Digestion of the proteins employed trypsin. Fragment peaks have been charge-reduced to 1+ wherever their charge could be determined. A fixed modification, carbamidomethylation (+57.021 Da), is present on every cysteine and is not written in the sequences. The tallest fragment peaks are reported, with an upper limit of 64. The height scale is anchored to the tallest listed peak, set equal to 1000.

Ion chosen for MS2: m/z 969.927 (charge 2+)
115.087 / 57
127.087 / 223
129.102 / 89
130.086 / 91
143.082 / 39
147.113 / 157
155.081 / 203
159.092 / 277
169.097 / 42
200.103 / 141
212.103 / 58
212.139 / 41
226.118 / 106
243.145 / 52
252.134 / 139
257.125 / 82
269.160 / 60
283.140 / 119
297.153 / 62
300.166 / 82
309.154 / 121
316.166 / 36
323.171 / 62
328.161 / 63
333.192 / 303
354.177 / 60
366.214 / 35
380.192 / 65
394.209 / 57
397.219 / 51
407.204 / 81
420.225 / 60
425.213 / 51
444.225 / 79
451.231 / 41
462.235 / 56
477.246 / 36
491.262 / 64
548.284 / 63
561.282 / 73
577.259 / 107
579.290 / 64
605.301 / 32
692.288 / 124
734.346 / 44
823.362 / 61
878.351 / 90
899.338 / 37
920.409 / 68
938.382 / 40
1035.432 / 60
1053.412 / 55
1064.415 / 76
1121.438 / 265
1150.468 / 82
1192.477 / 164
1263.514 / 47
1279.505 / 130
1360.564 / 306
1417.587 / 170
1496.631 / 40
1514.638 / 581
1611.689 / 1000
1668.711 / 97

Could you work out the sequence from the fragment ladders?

For precursor m/z 969.927 and charge 2+: neutral mass 1937.839 Da.

y series, C-terminal residue first, counted from water plus a proton (19.018):
y1 147.113: +128.095 = K
y2 333.192: +186.079 = W
y3 462.235: +129.043 = E
y4 577.259: +115.024 = D
y5 692.288: +115.029 = D
y? 878.351: +186.063 = a gap that could be W, or A + D, or E + G
y? 1064.415: +186.064 = a gap that could be W, or A + D, or E + G
y? 1121.438: +57.023 = G
y? 1192.477: +71.039 = A
y? 1263.514: +71.037 = A
y? 1360.564: +97.050 = P
y? 1417.587: +57.023 = G
y? 1514.638: +97.051 = P
y? 1611.689: +97.051 = P
y? 1668.711: +57.022 = G
MH+ - last y ion: 270.14 = a gap that could be N + R

For the b series, read from the N-terminus and start from a proton (1.007):
b2 143.082: +142.075 = a gap consistent with A + A
b3 200.103: +57.021 = G
b? 328.161: +128.058 = a gap that could be Q, or A + G
b? 425.213: +97.052 = P
b? 579.290: +154.077 = a gap that could be G + P

The complement of y 1668.711 lies 71.04 from b 200.103: A

Reading, N- to C-terminus: [142.075]GAGPPGPAAG[186.064][186.063]DDEWK (unresolved stretches are given as masses).

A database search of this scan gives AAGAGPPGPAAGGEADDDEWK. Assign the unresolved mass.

- AA: calculated 142.074, observed 142.075
- GE: calculated 186.064, observed 186.064
- AD: calculated 186.064, observed 186.063
Its calculated mass is 1937.839 Da, and the precursor gives 1937.839.

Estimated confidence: confident
Labelled peaks:
ion	m/z
a2	115.087
int(GP-CO)	127.087
y1-H2O	129.102
y1-NH3	130.086
b2	143.082
y1	147.113
int(GP)	155.081
imm W	159.092
int(PA)	169.097
b3	200.103
int(AGP)	226.118
int(GPP)	252.134
int(AGAG)	257.125
int(GAGP)	283.140
int(GPAA)	297.153
a5	300.166
int(GPPG)	309.154
y2-NH3	316.166
int(AGPP)	323.171
b5	328.161
y2	333.192
int(PAAGG)	354.177
int(PGPAA)	394.209
a6	397.219
b6-H2O	407.204
int(PPGPA)	420.225
b6	425.213
y3-H2O	444.225
int(PGPAAG)	451.231
y3	462.235
int(PPGPAA)	491.262
b8-H2O	561.282
y4	577.259
b8	579.290
y5	692.288
y7	878.351
y9	1064.415
y10	1121.438
y11	1192.477
y12	1263.514
y13	1360.564
y14	1417.587
y15-H2O	1496.631
y15	1514.638
y16	1611.689
y17	1668.711